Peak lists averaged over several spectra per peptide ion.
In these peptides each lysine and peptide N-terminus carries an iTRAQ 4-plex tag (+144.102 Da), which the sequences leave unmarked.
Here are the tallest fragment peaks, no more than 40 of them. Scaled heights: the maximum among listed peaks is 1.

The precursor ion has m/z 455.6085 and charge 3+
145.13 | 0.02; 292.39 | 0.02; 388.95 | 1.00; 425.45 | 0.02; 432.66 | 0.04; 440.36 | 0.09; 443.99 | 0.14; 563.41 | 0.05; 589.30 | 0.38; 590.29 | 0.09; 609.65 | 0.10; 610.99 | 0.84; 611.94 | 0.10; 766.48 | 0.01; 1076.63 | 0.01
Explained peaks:
y2 563.41
y4^2+ 388.95
b4 589.30
b4 13C 590.29
Peptide call: SEIDNVKK
Match confidence: 90%
Next best: none
Modifications: only the fixed ones
Monoisotopic mass: 1363.8036 Da
Backbone bonds with an ion: 2 of 7

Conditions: The material is from Arabidopsis thaliana. Ions fragmented via CID. Fragment tolerance: 0.5 m/z.